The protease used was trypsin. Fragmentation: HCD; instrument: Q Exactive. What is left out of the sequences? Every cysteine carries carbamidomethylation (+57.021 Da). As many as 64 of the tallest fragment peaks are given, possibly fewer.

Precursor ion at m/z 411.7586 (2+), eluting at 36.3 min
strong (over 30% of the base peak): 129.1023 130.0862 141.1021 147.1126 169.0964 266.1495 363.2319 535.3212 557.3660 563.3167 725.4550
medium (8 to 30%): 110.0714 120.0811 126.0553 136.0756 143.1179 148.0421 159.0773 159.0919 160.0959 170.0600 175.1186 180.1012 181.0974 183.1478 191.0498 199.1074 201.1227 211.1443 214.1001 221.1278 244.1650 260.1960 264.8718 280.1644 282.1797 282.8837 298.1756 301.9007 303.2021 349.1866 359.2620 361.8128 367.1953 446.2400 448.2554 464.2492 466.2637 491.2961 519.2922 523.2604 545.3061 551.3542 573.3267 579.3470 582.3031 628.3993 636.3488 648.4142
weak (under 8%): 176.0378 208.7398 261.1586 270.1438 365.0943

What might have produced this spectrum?
PPAPTVLK
Confidence in the match: 99%
Other contenders: nothing close

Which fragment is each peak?
147.1126,y(1)
260.1960,y(2)
359.2620,y(3)
557.3660,y(5)
628.3993,y(6)
725.4550,y(7)
363.2319,y(7)²⁺
266.1495,b(3)
464.2492,b(5)
563.3167,b(6)
129.1023,y(1)-H2O
130.0862,y(1)-NH3
446.2400,b(5)-H2O
545.3061,b(6)-H2O
535.3212,a(6)
270.1438,internal-APT
280.1644,internal-PTV-H2O
298.1756,internal-PTV
367.1953,internal-PAPT
466.2637,internal-PAPTV
579.3470,internal-PAPTVL